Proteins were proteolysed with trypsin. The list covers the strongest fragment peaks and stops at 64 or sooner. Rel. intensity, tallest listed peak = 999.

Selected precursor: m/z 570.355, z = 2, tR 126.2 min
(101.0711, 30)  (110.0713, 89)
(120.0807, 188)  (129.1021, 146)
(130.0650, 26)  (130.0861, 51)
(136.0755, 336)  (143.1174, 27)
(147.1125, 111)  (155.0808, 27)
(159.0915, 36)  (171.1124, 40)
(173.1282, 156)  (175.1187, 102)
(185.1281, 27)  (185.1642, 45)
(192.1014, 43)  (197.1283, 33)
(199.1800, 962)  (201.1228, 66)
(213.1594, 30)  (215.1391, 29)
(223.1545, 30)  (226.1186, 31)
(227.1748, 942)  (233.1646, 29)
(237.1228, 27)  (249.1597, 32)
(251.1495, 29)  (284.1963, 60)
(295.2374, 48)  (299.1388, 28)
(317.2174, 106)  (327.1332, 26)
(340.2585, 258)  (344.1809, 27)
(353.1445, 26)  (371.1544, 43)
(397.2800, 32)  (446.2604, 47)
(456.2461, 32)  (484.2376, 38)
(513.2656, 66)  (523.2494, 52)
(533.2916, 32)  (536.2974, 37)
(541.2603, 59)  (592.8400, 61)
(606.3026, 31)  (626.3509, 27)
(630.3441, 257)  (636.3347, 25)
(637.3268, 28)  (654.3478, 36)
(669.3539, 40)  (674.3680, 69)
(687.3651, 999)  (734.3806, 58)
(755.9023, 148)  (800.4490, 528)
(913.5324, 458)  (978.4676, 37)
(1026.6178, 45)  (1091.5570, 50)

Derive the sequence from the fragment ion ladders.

The precursor ion at m/z 570.355 carries charge 2+, so its neutral mass is 1138.695 Da.

The y series is read from the C-terminus and starts from water plus a proton (19.018):
y1 147.1125: +128.0947 = K
y3 317.2174: +170.1049 = a mass that would fit A + V, or G + L/I
y4 446.2604: +129.0430 = E
y5 533.2916: +87.0312 = S
y6 630.3441: +97.0525 = P
y7 687.3651: +57.0210 = G
y8 800.4490: +113.0839 = L/I
y9 913.5324: +113.0834 = L/I
y10 1026.6178: +113.0854 = L/I
How far from the last y ion to MH+? 113.08 = L/I

b ladder, starting at 1.007 for a proton, read from the N-terminus:
b2 227.1748: +226.1675 = perhaps L/I + L/I
b3 340.2585: +113.0837 = L/I

These singly charged ions give only part of the sequence: LLLLGPSE[170.1049]K. Leu and Ile weigh the same, so both are written L.

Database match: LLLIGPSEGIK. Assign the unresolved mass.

170.1049 Da is GI, whose residues add up to 170.106.
Calculated mass 1138.696 Da; observed 1138.695 Da.

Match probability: 99%
Explained peaks: 129.1021 = y1-18; 130.0861 = y1-17; 143.1174 = int IG-28; 147.1125 = y1; 155.0808 = int GP; 171.1124 = int IG; 199.1800 = a2; 227.1748 = b2; 284.1963 = int LIG; 317.2174 = y3; 340.2585 = b3; 371.1544 = int GPSE; 397.2800 = int LLIG; 446.2604 = y4; 484.2376 = int PSEGI; 533.2916 = y5; 630.3441 = y6; 669.3539 = y7-18; 687.3651 = y7; 800.4490 = y8; 913.5324 = y9; 1026.6178 = y10